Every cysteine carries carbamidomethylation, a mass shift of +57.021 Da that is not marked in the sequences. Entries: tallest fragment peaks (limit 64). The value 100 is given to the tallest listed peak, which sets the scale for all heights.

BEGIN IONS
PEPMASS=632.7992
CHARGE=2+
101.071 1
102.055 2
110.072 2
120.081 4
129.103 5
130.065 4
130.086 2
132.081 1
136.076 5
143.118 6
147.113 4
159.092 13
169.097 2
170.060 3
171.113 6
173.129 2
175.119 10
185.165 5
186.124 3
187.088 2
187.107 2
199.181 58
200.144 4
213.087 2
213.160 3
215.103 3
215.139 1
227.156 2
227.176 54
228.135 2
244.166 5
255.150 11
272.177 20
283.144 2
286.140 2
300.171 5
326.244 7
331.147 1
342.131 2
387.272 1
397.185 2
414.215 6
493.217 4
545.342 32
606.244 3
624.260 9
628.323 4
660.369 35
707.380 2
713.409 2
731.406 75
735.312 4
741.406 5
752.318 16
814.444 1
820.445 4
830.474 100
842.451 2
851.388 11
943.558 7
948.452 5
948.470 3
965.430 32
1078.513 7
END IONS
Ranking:
* WLNVQMACSR: high
Modified residues: only the fixed ones
Elemental formula: C53H85N17O15S2
Theoretical neutral mass: 1263.5852 Da
Mass error: -1.1 ppm
Peak identities:
m/z 175.119: y1
m/z 493.217: y4
m/z 624.260: y5
m/z 752.318: y6
m/z 851.388: y7
m/z 965.430: y8
m/z 1078.513: y9
m/z 300.171: b2
m/z 414.215: b3
m/z 606.244: y5-H2O
m/z 397.185: b3-NH3
m/z 272.177: a2
m/z 101.071: immonium Q
m/z 159.092: immonium W

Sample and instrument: Sampled organism(s): Trypanosoma brucei. Recorded for this sample: material: cells; time: bloodstream form. For digestion, trypsin was used. MS instrument: Q Exactive. The software merged each recognised isotope cluster into one peak at charge 1.